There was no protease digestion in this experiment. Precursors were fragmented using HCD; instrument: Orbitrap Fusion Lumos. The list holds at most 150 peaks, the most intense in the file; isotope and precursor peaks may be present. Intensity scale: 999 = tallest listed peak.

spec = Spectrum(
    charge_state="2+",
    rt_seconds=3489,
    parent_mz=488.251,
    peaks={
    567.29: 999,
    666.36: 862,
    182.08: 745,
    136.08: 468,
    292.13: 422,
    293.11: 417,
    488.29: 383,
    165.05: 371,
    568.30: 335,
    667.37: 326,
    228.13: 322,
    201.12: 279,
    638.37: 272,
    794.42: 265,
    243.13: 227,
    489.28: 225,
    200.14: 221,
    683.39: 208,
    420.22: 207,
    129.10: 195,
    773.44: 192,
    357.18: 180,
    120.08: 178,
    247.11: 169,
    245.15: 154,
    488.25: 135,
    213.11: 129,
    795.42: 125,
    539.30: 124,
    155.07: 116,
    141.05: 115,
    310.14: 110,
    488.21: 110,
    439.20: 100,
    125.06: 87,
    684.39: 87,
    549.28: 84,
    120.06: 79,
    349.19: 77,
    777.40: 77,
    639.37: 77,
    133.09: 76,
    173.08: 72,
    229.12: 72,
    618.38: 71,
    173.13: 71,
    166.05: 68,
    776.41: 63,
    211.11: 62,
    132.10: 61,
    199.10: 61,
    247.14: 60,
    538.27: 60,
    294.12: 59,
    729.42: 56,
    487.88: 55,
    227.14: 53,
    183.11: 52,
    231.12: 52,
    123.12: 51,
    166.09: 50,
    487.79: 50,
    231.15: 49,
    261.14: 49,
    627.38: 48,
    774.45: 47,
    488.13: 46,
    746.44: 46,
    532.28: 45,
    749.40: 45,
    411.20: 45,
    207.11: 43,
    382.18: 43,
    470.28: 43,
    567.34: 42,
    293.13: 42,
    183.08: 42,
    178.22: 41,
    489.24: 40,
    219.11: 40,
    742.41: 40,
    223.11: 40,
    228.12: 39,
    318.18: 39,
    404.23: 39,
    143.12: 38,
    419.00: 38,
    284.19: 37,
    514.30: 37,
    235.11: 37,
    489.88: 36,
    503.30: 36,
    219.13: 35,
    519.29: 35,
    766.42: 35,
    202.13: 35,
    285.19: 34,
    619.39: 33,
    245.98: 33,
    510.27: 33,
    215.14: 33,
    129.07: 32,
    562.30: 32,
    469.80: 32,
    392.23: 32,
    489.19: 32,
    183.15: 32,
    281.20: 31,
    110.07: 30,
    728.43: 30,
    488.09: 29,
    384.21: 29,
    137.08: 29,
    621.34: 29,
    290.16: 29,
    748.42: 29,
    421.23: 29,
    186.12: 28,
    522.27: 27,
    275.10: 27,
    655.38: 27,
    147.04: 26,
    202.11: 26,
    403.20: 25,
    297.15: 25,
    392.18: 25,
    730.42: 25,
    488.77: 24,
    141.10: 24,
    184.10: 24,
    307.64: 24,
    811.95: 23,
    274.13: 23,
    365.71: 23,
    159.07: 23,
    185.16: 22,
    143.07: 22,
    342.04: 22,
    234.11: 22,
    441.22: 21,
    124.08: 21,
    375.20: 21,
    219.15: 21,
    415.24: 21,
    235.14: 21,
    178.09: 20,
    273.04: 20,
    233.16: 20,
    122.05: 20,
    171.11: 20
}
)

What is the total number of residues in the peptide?
It has 8 residues.

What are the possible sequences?
KGYAFVQY
Est. probability: 99%

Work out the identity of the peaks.
- 120.08: Imm-F
- 136.08: Imm-Y
- 137.08: Imm-Y 13C
- 182.08: y1
- 183.08: y1 13C
- 186.12: b2
- 200.14: internal VQ-CO
- 207.11: internal YA-CO
- 219.11: internal AF
- 219.15: internal FV-CO
- 228.13: internal VQ
- 235.11: internal YA
- 247.14: internal FV
- 292.13: y2-H2O
- 293.11: y2-NH3
- 293.13: y2-H2O 13C
- 294.12: y2-NH3 13C
- 310.14: y2
- 318.18: internal AFV
- 349.19: b3
- 375.20: internal FVQ
- 382.18: internal YAF
- 392.18: y3-NH3
- 392.23: a4
- 420.22: b4
- 421.23: b4 13C
- 439.20: internal GYAF
- 488.25: precursor++
- 538.27: y4-H2O
- 539.30: a5
- 549.28: b5-H2O
- 567.29: b5
- 568.30: b5 13C
- 638.37: a6
- 639.37: a6 13C
- 666.36: b6
- 667.37: b6 13C
- 776.41: b7-H2O
- 777.40: b7-NH3
- 794.42: b7
- 795.42: b7 13C

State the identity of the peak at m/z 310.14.
At m/z 310.14: y2, corresponding to the last 2 residues (QY), charge 1+.

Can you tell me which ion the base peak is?
You are looking at b5 at m/z 567.29, which corresponds to the first 5 residues (KGYAF), charge 1+.